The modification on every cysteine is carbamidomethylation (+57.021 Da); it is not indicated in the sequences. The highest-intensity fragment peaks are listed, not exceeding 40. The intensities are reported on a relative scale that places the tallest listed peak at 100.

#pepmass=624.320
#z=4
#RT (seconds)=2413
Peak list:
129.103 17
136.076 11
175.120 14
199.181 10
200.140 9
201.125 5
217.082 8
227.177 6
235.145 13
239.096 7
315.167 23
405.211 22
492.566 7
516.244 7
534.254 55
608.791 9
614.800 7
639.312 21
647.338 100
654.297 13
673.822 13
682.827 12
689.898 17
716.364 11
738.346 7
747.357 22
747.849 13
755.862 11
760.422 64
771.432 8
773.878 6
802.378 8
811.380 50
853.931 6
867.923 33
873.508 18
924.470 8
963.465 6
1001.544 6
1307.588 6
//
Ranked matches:
#1 AKDPPRSPPDSESEQLLLETER	high
Mods: none
Molecular formula: C105H172N30O40
From protein: Pleckstrin homology domain-containing family O member 1 (PLEKHO1, Q53GL0)
Protein's organism: Homo sapiens
Precursor neutral mass: 2493.251 Da
Stretches of unproven order: A1-K2, P4-E12, T20-E21
Fragment ions: 175.120 (y(1)); 405.211 (y(3)); 534.254 (y(4)); 647.338 (y(5)); 760.422 (y(6)); 873.508 (y(7)); 200.140 (b(2)); 315.167 (b(3)); 639.312 (b(12)++); 682.827 (b(13)++); 747.357 (b(14)++); 811.380 (b(15)++); 867.923 (b(16)++); 924.470 (b(17)++); 516.244 (y(4)-H2O); 673.822 (b(13)-H2O++); 738.346 (b(14)-H2O++); 802.378 (b(15)-H2O++); 199.181 (int. LL-CO); 217.082 (int. SE); 227.177 (int. LL)

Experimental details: The analysed material came from Homo sapiens. Proteolysis: trypsin. Method used for fragmentation: HCD.